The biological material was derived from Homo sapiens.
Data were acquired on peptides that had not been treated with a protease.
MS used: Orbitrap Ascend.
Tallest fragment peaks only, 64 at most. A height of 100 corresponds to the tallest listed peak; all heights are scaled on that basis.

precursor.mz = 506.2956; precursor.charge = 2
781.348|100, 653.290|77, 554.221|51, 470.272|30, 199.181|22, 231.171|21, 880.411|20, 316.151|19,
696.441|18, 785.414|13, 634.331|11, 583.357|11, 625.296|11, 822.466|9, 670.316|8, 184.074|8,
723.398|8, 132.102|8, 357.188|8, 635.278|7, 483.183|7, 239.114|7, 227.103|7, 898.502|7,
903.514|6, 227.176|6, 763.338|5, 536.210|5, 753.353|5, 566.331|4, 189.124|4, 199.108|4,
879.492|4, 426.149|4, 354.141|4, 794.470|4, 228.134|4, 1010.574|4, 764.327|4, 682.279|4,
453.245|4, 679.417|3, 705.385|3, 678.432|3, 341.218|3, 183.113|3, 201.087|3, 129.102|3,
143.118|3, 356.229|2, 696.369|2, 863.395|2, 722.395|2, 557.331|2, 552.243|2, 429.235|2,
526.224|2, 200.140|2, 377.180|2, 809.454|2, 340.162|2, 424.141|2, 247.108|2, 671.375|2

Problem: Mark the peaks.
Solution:
| m/z | ion |
|---|---|
| 199.181 | a2 |
| 201.087 | y2-H2O |
| 227.176 | b2 |
| 316.151 | y3 |
| 341.218 | b3 |
| 429.235 | y4 |
| 557.331 | y5 |
| 566.331 | b5-NH3 |
| 583.357 | b5 |
| 671.375 | y6 |
| 678.432 | b6-H2O |
| 679.417 | b6-NH3 |
| 696.441 | b6 |
| 785.414 | y7 |
| 898.502 | y8 |

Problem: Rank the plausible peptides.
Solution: ILNNKIPEA
Confidence: 99%
Lower-ranked matches: -
Probably co-isolated: THDEAVQVL, charge 2, m/z 506.26; its peaks: y1 132.102, y2 231.171, b2 239.114, b3 354.141, b4 483.183, b5 554.221, b6 653.290, b7 781.348, b8 880.411